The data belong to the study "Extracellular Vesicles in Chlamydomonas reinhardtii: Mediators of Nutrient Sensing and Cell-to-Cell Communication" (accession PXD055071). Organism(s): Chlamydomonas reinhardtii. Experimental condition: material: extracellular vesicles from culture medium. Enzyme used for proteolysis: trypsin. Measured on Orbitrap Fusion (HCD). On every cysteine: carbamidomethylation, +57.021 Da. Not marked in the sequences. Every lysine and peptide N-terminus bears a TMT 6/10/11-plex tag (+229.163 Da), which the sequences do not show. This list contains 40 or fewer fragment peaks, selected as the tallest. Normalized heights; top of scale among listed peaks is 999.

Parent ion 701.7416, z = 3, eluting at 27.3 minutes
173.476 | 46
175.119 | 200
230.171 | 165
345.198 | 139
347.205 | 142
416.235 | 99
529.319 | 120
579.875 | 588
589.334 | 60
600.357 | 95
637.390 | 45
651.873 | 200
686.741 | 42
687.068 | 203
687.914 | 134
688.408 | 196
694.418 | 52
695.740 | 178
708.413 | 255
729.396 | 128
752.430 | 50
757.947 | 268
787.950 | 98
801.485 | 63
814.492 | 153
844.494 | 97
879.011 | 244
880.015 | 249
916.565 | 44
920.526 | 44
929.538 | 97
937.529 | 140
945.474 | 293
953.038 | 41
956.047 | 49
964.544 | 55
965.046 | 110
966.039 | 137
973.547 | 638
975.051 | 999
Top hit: DALAETDKIVLETAR
Probability correct: 99%
Molecular formula: C86[13C]8H161N21[15N]2O30
Calculated monoisotopic mass: 2102.1989 Da
Mass error: +1.9 ppm
Bond coverage: 14 of 14
Source protein: H(+)-transporting two-sector ATPase (CHLRE_10g461050v5, A8I164)
Residues: 493-507
Organism: Chlamydomonas reinhardtii
Residues whose order the peaks leave open: none
Annotation: 175.119 -> y1, 230.171 -> intact tag, 345.198 -> b1, 347.205 -> y3, 416.235 -> b2, 529.319 -> b3, 579.875 -> y8++, 589.334 -> y5, 600.357 -> b4, 637.390 -> y9++, 651.873 -> b8++, 687.914 -> y10++, 695.740 -> precursor-H2O+++, 708.413 -> b9++, 729.396 -> b5, 752.430 -> y11++, 757.947 -> b10++, 787.950 -> y12++, 801.485 -> y7, 814.492 -> b11++, 844.494 -> y13++, 879.011 -> b12++, 880.015 -> y14++, 920.526 -> b13-H2O++, 929.538 -> b13++, 945.474 -> b7, 956.047 -> b14-H2O++, 965.046 -> b14++